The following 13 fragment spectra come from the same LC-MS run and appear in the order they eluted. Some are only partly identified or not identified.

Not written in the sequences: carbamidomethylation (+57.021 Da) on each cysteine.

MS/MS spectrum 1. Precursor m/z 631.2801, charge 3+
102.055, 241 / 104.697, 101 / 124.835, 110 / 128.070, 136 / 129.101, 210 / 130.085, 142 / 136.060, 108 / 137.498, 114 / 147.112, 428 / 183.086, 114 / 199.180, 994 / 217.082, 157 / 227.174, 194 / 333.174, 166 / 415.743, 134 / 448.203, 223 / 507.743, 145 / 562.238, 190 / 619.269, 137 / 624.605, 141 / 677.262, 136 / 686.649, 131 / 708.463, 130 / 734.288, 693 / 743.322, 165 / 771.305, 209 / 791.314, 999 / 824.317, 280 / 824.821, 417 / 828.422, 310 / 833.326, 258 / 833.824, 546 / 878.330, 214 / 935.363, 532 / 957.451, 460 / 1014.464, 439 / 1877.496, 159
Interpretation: LIERDGGSEGSGGN[Deamidated]NDGEK
Probability: 0.75
Competing matches: LIERDGGSEGSGGNN[Deamidated]DGEK (0.25)
Assigned peaks (top candidate): y_1 147.112, y_3 333.174, y_4 448.203, y_5 562.238, y_6 677.262, y_7 734.288, y_8 791.314, y_9 878.330, y_10 935.363, y_17++ 833.326, b_2 227.174, b_8 828.422, b_9 957.451, b_10 1014.464, b_10++ 507.743, y_1-H2O 129.101, y_1-NH3 130.085, y_17-H2O++ 824.317, y_17-NH3++ 824.821, b_16-H2O++ 771.305, a_2 199.180, int SE 217.082, imm(E) 102.055

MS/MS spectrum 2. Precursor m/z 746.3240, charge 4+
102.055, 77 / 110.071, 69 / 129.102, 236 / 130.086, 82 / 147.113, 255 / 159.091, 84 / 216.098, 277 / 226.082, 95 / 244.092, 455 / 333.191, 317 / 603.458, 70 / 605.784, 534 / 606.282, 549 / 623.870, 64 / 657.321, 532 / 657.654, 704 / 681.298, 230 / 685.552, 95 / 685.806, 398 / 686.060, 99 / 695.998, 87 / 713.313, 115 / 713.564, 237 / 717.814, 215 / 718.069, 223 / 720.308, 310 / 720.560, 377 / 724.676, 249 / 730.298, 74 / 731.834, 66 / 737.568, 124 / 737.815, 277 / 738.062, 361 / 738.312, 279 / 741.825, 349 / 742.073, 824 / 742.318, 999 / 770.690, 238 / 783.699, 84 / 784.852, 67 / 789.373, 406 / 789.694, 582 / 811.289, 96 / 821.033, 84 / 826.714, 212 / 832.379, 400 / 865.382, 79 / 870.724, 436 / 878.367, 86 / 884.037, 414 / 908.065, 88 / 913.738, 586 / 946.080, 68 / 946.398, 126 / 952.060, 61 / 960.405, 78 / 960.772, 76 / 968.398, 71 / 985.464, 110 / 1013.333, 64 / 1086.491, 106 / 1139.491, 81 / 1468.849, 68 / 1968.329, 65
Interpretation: NEEDEGHSN[Deamidated]SSPRHSEAATAQREEWK
Probability: 0.70
Competing matches: NEEDEGHSNSSPRHSEAATAQ[Deamidated]REEWK (0.15)
Assigned peaks (top candidate): y_1 147.113, y_2 333.191, y_17++ 985.464, y_17+++ 657.321, y_19++ 1086.491, y_19+++ 724.676, y_21+++ 789.373, y_22+++ 832.379, y_23+++ 870.724, y_24+++ 913.738, y_24++++ 685.552, y_25++++ 717.814, b_2 244.092, b_7 811.289, b_9 1013.333, b_18++ 968.398, b_24+++ 884.037, b_25+++ 946.080, y_1-H2O 129.102, y_1-NH3 130.086, b_2-H2O 226.082, a_2 216.098, parent-H2O++++ 741.825, parent-NH3++++ 742.073, imm(E) 102.055, imm(H) 110.071, imm(W) 159.091, y_17+++ iso1 657.654, y_25++++ iso1 718.069, parent-NH3++++ iso1 742.318

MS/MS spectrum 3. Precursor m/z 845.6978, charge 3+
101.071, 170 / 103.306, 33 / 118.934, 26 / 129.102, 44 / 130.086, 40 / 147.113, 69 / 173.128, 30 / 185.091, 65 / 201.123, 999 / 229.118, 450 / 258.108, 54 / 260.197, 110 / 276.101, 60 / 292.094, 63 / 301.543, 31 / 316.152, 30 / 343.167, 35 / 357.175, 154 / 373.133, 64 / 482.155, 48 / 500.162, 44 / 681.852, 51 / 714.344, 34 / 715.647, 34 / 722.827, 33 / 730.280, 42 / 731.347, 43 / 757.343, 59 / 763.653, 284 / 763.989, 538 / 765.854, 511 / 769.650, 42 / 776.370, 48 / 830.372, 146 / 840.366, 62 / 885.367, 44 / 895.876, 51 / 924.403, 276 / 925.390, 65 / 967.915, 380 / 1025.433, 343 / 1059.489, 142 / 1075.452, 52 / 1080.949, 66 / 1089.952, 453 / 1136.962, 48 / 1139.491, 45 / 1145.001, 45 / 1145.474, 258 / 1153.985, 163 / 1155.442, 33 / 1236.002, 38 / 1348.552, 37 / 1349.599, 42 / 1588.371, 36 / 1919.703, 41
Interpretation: DIQEDSGMEPRNEEEGNSEEIK
Probability: 0.90
Assigned peaks: y_1 147.113, y_2 260.197, y_7 776.370, y_13++ 765.854, y_14++ 830.372, y_16++ 924.403, y_17++ 967.915, y_18++ 1025.433, y_19++ 1089.952, y_20++ 1153.985, b_2 229.118, b_3 357.175, y_1-H2O 129.102, y_1-NH3 130.086, y_13-NH3++ 757.343, y_19-H2O++ 1080.949, a_2 201.123, int QE 258.108, int SGM 276.101, int QED 373.133, imm(Q) 101.071

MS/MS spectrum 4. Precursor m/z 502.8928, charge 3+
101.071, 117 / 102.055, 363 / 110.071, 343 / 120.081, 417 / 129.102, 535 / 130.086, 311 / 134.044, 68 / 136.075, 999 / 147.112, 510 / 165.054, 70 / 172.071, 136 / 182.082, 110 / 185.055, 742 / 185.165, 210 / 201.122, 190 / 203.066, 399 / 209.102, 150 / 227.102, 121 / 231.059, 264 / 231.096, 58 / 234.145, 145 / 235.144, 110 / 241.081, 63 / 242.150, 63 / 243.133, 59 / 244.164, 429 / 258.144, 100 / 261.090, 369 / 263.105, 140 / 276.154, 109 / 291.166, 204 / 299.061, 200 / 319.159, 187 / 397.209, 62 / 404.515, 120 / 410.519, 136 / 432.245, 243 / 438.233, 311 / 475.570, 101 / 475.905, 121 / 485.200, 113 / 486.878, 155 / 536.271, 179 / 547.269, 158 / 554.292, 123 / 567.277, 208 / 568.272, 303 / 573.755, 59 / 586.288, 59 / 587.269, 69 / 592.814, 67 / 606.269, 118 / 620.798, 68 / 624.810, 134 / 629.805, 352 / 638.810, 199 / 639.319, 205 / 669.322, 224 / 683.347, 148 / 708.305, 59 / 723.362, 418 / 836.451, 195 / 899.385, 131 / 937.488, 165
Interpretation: DDSN[Deamidated]HTIGVEFGSK
Probability: 0.99
Assigned peaks: y_1 147.112, y_2 234.145, y_3 291.166, y_4 438.233, y_5 567.277, y_7 723.362, y_8 836.451, y_9 937.488, y_12++ 638.810, b_2 231.059, y_1-H2O 129.102, y_1-NH3 130.086, y_11-H2O++ 586.288, y_12-H2O++ 629.805, a_2 203.066, imm(E) 102.055, imm(H) 110.071, imm(F) 120.081
Likely co-fragmented peptide: IVHAFDM[Oxidation]EDLGDK (3+, m/z 502.57): y_3 319.159, y_4 432.245, y_5 547.269, b_6 683.347

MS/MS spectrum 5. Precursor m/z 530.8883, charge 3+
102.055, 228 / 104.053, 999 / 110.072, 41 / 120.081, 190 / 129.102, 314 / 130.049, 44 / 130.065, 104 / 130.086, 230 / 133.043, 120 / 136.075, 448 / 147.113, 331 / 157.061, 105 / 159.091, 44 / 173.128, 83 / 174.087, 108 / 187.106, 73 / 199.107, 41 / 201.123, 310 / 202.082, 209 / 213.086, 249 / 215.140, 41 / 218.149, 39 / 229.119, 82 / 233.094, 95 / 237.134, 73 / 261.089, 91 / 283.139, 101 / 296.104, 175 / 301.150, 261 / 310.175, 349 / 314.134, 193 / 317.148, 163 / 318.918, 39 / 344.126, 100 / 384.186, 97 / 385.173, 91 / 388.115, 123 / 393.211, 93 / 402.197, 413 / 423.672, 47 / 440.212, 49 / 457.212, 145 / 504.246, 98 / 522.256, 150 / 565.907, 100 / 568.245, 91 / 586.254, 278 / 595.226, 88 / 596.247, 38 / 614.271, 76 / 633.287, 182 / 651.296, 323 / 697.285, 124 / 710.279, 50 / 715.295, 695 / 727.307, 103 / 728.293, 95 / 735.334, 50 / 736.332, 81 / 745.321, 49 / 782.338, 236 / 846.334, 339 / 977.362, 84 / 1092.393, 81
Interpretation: NSVTPDMMEEM[Oxidation]YK
Probability: 0.99
Assigned peaks: y_1 147.113, y_2 310.175, y_3 457.212, y_4 586.254, y_5 715.295, y_6 846.334, y_6++ 423.672, y_8 1092.393, y_9++ 595.226, b_2 202.082, b_3 301.150, b_4 402.197, b_6 614.271, b_7 745.321, y_1-H2O 129.102, y_1-NH3 130.086, y_3-CH4SO 393.211, y_4-CH4SO 522.256, y_4-H2O 568.245, y_5-CH4SO 651.296, y_5-H2O 697.285, y_6-CH4SO 782.338, b_3-H2O 283.139, b_4-H2O 384.186, b_4-NH3 385.173, b_7-H2O 727.307, b_7-NH3 728.293, a_2 174.087, int VT-CO 173.128, int SV 187.106, int TP 199.107, int VT 201.123, int PD 213.086, int ME-CO 233.094, int ME 261.089, int TPD 314.134, int PDM 344.126, imm(E) 102.055, imm(M) 104.053, imm(Y) 136.075

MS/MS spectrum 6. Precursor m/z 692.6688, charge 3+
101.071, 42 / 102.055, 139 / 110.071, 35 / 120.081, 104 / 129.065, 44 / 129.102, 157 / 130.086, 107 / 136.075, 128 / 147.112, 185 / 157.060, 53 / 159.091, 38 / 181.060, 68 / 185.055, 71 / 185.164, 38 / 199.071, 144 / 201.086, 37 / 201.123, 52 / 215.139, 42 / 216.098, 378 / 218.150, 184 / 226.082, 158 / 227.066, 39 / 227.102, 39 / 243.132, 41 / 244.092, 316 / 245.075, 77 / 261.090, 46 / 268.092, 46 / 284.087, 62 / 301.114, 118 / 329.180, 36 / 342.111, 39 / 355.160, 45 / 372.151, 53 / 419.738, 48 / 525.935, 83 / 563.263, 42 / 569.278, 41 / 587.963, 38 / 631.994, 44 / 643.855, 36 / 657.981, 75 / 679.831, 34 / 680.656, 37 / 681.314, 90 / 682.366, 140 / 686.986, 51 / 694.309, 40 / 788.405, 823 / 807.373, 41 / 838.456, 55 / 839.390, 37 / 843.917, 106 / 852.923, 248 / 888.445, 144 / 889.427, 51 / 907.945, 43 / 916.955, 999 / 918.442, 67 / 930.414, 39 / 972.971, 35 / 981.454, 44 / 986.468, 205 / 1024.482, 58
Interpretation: NEGAEPDLIRSSLMSEEAK
Probability: 0.99
Assigned peaks: y_1 147.112, y_2 218.150, y_5 563.263, y_6 694.309, y_9 981.454, y_10++ 569.278, y_12++ 682.366, y_14++ 788.405, y_15++ 852.923, y_16++ 888.445, y_17++ 916.955, b_2 244.092, b_3 301.114, b_4 372.151, y_1-H2O 129.102, y_1-NH3 130.086, y_2-NH3 201.123, y_3-H2O 329.180, y_15-H2O++ 843.917, y_17-H2O++ 907.945, y_18-NH3++ 972.971, b_2-H2O 226.082, b_2-NH3 227.066, b_3-NH3 284.087, a_2 216.098, parent-NH3+++ 686.986, int GA-CO 101.071, int GA 129.065, int AE 201.086, int EP 227.102, int GAEP 355.160, imm(E) 102.055

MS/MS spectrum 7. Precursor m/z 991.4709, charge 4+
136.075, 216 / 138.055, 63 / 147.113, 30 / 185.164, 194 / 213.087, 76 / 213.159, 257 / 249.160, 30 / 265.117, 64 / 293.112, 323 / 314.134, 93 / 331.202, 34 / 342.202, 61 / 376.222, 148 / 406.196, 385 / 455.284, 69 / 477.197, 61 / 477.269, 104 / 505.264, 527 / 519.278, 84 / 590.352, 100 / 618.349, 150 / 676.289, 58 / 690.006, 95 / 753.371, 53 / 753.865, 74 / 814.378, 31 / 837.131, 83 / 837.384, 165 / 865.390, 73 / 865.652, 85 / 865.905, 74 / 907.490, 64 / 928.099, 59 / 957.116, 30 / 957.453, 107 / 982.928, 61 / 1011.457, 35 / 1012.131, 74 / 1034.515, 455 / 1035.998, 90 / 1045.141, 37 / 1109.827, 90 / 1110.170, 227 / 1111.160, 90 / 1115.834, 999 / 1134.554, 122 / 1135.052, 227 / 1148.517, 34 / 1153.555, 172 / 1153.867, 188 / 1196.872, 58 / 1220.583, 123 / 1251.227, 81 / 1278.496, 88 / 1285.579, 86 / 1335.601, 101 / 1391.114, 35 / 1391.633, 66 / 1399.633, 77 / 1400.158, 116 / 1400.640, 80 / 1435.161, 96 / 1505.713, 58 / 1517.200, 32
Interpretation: VLYEIPDTYAQTEGDAEPPRPDAGGPNSDFNTRLEK
Probability: 0.90
Assigned peaks: y_1 147.113, y_7 907.490, y_14 1505.713, y_14++ 753.371, y_19++ 1034.515, y_19+++ 690.006, y_21++ 1134.554, y_23++ 1220.583, y_25++ 1335.601, y_26++ 1399.633, y_27++ 1435.161, y_27+++ 957.116, y_28+++ 1011.457, y_29+++ 1045.141, y_31+++ 1115.834, y_32+++ 1153.555, b_2 213.159, b_3 376.222, b_4 505.264, b_5 618.349, y_26-NH3++ 1391.114, a_2 185.164, a_4 477.269, a_5 590.352, int PD 213.087, int TY 265.117, int YE 293.112, int PDT 314.134, int LYE 406.196, int PDTY 477.197, int LYEI 519.278, int PDTYAQ 676.289, imm(Y) 136.075, y_21++ iso1 1135.052

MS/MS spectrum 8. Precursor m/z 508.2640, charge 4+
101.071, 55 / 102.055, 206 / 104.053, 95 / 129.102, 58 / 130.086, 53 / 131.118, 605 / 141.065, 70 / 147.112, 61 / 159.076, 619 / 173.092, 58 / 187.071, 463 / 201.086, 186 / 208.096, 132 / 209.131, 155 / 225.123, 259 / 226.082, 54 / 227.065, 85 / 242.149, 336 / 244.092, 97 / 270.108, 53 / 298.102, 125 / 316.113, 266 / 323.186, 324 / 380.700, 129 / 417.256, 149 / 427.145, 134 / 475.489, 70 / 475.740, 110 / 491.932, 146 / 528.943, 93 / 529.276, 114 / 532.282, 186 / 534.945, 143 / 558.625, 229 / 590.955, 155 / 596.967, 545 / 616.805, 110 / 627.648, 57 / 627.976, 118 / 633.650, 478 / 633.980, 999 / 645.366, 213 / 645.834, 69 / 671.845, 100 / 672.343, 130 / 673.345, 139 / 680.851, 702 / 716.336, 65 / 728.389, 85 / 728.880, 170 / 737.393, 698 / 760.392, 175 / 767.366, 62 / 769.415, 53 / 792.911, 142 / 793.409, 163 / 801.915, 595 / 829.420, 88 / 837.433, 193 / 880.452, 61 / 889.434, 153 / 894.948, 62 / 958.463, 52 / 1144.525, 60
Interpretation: LQDAEIARLMEDLDRNK
Probability: 0.99
Assigned peaks: y_1 147.112, y_3 417.256, y_3++ 209.131, y_4 532.282, y_5 645.366, y_5++ 323.186, y_6 760.392, y_6++ 380.700, y_7 889.434, y_11++ 680.851, y_12++ 737.393, y_12+++ 491.932, y_13++ 801.915, y_13+++ 534.945, y_14++ 837.433, y_14+++ 558.625, y_15++ 894.948, y_15+++ 596.967, b_2 242.149, y_1-H2O 129.102, y_1-NH3 130.086, y_11-H2O++ 671.845, y_11-NH3++ 672.343, y_12-H2O++ 728.389, y_12-NH3++ 728.880, y_13-H2O++ 792.911, y_13-NH3++ 793.409, b_2-NH3 225.123, b_8-NH3 880.452, int DA-CO 159.076, int AE-CO 173.092, int DA 187.071, int AE 201.086, int QD 244.092, int DAE-H2O 298.102, int DAE 316.113, imm(Q) 101.071, imm(E) 102.055, imm(M) 104.053

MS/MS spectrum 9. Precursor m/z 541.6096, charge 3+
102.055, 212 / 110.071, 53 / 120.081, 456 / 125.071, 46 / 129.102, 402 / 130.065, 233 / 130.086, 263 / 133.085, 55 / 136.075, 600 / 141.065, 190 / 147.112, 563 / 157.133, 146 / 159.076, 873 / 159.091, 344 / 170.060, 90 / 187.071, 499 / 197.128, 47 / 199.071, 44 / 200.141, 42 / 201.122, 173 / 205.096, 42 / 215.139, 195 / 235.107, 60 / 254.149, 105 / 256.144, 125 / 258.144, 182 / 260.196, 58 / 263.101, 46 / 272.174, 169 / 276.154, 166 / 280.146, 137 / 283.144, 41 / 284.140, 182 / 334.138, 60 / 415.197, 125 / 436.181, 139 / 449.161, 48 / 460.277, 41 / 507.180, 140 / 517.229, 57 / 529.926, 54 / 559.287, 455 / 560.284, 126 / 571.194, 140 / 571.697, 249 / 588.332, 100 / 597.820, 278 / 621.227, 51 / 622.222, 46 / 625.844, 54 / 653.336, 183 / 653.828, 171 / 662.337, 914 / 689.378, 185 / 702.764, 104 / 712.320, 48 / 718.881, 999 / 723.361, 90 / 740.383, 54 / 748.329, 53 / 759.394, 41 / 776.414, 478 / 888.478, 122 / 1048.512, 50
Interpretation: WLDFGEVSTQEALK
Probability: 0.90
Assigned peaks: y_1 147.112, y_2 260.196, y_4 460.277, y_5 588.332, y_6 689.378, y_7 776.414, b_3 415.197, b_6 748.329, y_1-H2O 129.102, y_1-NH3 130.086, y_7-NH3 759.394, a_2 272.174, int FGE 334.138, imm(E) 102.055, imm(F) 120.081, imm(W) 159.091

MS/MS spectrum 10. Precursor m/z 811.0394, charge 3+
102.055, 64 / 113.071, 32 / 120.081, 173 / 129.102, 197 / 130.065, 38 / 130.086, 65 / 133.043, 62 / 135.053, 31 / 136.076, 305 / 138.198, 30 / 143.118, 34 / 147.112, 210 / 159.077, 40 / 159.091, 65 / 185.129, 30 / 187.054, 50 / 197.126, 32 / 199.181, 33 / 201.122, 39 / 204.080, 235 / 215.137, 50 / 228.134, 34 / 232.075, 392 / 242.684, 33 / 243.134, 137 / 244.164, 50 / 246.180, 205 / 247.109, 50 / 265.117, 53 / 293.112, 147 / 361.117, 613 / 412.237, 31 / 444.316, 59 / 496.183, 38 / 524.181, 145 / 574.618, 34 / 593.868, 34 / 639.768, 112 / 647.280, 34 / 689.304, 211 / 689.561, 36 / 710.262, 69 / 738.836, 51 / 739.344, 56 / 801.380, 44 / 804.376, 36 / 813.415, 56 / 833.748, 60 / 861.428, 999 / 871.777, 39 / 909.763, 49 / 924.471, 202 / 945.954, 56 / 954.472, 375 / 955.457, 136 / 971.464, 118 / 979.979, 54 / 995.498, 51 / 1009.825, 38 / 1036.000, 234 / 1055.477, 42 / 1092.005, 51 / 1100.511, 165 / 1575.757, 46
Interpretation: CAEYWPSMEEGTRAFGDVVVK
Probability: 0.90
Assigned peaks: y_1 147.112, y_2 246.180, y_4 444.316, y_16++ 861.428, y_17++ 954.472, y_18++ 1036.000, y_19++ 1100.511, b_2 232.075, b_3 361.117, b_4 524.181, b_5 710.262, y_1-H2O 129.102, y_1-NH3 130.086, y_17-NH3++ 945.954, y_19-NH3++ 1092.005, a_1 133.043, a_2 204.080, a_4 496.183, int GT 159.077, int EY-CO 265.117, int EY 293.112, imm(E) 102.055, imm(F) 120.081, imm(Y) 136.076, imm(W) 159.091

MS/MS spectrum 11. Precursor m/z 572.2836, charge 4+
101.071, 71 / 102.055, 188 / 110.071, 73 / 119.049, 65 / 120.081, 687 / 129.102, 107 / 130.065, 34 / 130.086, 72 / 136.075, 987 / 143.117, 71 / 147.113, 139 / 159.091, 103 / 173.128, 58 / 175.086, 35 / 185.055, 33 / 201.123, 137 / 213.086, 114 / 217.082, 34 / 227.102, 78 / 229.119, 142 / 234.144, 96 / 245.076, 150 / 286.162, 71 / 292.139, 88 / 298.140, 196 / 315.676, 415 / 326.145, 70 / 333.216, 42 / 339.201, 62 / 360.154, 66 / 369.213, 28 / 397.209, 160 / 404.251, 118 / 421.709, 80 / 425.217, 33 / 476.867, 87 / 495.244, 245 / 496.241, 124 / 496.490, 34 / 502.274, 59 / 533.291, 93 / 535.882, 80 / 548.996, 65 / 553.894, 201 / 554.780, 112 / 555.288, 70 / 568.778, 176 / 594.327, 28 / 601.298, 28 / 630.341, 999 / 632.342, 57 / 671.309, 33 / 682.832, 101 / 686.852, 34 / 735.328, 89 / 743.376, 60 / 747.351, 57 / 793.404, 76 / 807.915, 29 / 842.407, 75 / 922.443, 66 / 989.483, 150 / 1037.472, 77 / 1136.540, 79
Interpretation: PGHPLQPDFFLDEYPEAVSK
Probability: 0.99
Assigned peaks: y_1 147.113, y_2 234.144, y_3 333.216, y_4 404.251, y_5 533.291, y_7 793.404, y_7++ 397.209, y_8 922.443, y_9 1037.472, b_3 292.139, b_5 502.274, b_6 630.341, b_6++ 315.676, b_8 842.407, b_8++ 421.709, b_9 989.483, b_9++ 495.244, b_10 1136.540, b_10++ 568.778, b_12++ 682.832, b_13++ 747.351, y_1-H2O 129.102, y_1-NH3 130.086, int LD-CO 201.123, int PD 213.086, int DE-CO 217.082, int PE 227.102, int LD 229.119, int DE 245.076, int PEA 298.140, int PLQ 339.201, int PDF 360.154, int PDFFLD 735.328, imm(Q) 101.071, imm(E) 102.055, imm(H) 110.071, imm(F) 120.081, imm(Y) 136.075

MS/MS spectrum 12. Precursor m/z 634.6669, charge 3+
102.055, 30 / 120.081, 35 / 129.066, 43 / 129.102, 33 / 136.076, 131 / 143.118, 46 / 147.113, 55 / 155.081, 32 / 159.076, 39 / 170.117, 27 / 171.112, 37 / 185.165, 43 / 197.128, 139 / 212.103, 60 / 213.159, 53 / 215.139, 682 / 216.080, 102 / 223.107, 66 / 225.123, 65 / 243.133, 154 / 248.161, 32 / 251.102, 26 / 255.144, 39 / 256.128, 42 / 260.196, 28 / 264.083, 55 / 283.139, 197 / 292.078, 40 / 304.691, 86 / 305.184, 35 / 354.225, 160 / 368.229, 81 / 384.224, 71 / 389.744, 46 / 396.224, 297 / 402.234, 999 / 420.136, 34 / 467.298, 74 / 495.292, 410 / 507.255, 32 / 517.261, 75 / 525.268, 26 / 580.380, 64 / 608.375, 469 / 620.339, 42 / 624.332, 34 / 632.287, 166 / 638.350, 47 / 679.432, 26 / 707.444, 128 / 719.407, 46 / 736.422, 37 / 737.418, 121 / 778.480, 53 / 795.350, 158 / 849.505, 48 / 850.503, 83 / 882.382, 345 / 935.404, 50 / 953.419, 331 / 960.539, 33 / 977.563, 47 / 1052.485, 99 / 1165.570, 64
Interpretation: EIPGGALVLVASYDDPGTK
Probability: 0.99
Assigned peaks: y_1 147.113, y_2 248.161, y_3 305.184, y_4 402.234, y_5 517.261, y_6 632.287, y_7 795.350, y_8 882.382, y_9 953.419, y_10 1052.485, y_11 1165.570, b_2 243.133, b_6 525.268, b_7 638.350, b_8 737.418, b_9 850.503, y_1-H2O 129.102, y_4-H2O 384.224, y_9-H2O 935.404, b_2-H2O 225.123, b_6-H2O 507.255, b_7-H2O 620.339, b_8-H2O 719.407, a_1 102.055, a_2 215.139, int GA 129.066, int VA-CO 143.118, int PG 155.081, int AS 159.076, int VA 171.112, int LV-CO 185.165, int PGG 212.103, int LV 213.159, int SY-CO 223.107, int SY 251.102, int PGT 256.128, int PGGA 283.139, int PGGAL 396.224, int PGGALV 495.292, imm(Y) 136.076

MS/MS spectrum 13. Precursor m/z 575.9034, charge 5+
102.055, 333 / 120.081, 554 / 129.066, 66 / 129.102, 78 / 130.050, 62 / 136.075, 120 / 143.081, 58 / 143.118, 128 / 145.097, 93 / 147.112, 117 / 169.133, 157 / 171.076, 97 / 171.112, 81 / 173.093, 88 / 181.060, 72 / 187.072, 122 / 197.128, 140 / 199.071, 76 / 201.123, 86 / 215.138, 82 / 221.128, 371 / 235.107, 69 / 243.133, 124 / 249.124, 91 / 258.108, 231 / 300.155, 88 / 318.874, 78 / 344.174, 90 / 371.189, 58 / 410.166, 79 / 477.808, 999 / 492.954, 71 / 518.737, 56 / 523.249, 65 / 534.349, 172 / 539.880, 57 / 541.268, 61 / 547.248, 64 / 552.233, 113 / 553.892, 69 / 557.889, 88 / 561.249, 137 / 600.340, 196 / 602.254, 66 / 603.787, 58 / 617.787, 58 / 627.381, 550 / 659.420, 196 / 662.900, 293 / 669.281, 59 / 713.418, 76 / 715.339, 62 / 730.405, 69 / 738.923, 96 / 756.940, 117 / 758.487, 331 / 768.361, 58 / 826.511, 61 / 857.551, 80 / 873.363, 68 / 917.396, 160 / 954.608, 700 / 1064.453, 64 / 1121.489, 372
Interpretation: TFSHELSDFGLESTAGEIPVVAIRTAK
Probability: 0.99
Assigned peaks: y_1 147.112, y_6 659.420, y_7 758.487, y_8 857.551, y_9 954.608, y_9++ 477.808, y_9+++ 318.874, y_10++ 534.349, y_12++ 627.381, y_13++ 662.900, y_14++ 713.418, y_15++ 756.940, b_2 249.124, b_5 602.254, b_6 715.339, b_8 917.396, b_10 1121.489, b_10++ 561.249, b_11++ 617.787, y_1-H2O 129.102, y_2-NH3 201.123, a_2 221.128, int AG 129.066, int GL-CO 143.118, int TA-CO 145.097, int PV-CO 169.133, int GL 171.112, int TA 173.093, int GE 187.072, int PV 197.128, int EL-CO 215.138, int FS 235.107, int EL 243.133, int AGE 258.108, int GLE 300.155, int AGEI 371.189, imm(E) 102.055, imm(F) 120.081

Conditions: The sample was taken from Homo sapiens. The sample: material: colorectal tissue, microdissected cells (FFPE); clinical group: normal mucosa. The proteins underwent trypsin digestion. The peptide ions were fragmented by HCD.